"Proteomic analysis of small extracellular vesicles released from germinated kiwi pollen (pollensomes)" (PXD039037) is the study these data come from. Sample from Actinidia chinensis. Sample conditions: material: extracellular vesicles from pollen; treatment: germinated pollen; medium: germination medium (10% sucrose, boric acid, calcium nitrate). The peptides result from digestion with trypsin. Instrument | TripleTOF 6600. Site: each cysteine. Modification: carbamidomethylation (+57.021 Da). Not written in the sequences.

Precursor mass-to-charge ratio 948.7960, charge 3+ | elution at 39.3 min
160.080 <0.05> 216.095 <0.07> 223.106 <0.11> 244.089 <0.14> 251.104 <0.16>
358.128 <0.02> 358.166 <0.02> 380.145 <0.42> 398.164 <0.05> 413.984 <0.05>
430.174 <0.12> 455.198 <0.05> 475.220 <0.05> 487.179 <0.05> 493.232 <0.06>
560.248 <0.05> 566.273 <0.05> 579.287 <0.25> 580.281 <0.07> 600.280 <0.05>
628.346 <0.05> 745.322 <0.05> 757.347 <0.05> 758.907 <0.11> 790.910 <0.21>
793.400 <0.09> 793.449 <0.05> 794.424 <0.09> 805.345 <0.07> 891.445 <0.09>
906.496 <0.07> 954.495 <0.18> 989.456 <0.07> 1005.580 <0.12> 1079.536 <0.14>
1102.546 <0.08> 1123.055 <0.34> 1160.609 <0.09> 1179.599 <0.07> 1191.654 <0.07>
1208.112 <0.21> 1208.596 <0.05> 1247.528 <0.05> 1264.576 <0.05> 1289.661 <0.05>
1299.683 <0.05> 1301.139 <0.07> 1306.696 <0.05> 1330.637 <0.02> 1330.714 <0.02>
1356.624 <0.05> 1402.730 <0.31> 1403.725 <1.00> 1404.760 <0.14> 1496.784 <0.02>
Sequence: NEWGISSYPMVPGHEIVGVVTEVGCK
Match confidence: 0.90
Modifications: only the fixed ones | Formula: C126H194N32O39S2 | Precursor mass error: +1.4 ppm | Intensity explained: 30% | Bonds covered: 9 of 25 | Precursor neutral mass: 2843.366 Da | Order not shown by the fragments: N1-E2, S7-Y8, P9-V11, P12-H14, E15-G18, V19-K26
Peak identities:
160.080 <0.05> [unknown] 216.095 <0.07> [a2] 223.106 <0.11> [unknown] 244.089 <0.14> [b2] 251.104 <0.16> [unknown]
358.128 <0.02> [unknown] 358.166 <0.02> [unknown] 380.145 <0.42> [unknown] 398.164 <0.05> [unknown] 413.984 <0.05> [unknown]
430.174 <0.12> [b3] 455.198 <0.05> [unknown] 475.220 <0.05> [unknown] 487.179 <0.05> [unknown] 493.232 <0.06> [unknown]
560.248 <0.05> [unknown] 566.273 <0.05> [unknown] 579.287 <0.25> [unknown] 580.281 <0.07> [unknown] 600.280 <0.05> [b5]
628.346 <0.05> [unknown] 745.322 <0.05> [unknown] 757.347 <0.05> [unknown] 758.907 <0.11> [unknown] 790.910 <0.21> [y15^2]
793.400 <0.09> [unknown] 793.449 <0.05> [unknown] 794.424 <0.09> [unknown] 805.345 <0.07> [unknown] 891.445 <0.09> [y8]
906.496 <0.07> [unknown] 954.495 <0.18> [y18^2] 989.456 <0.07> [unknown] 1005.580 <0.12> [unknown] 1079.536 <0.14> [y20^2]
1102.546 <0.08> [unknown] 1123.055 <0.34> [y21^2] 1160.609 <0.09> [unknown] 1179.599 <0.07> [y22^2] 1191.654 <0.07> [unknown]
1208.112 <0.21> [y23^2] 1208.596 <0.05> [unknown] 1247.528 <0.05> [b11-NH3] 1264.576 <0.05> [b11] 1289.661 <0.05> [y12]
1299.683 <0.05> [unknown] 1301.139 <0.07> [y24^2] 1306.696 <0.05> [unknown] 1330.637 <0.02> [unknown] 1330.714 <0.02> [unknown]
1356.624 <0.05> [unknown] 1402.730 <0.31> [unknown] 1403.725 <1.00> [unknown] 1404.760 <0.14> [unknown] 1496.784 <0.02> [unknown]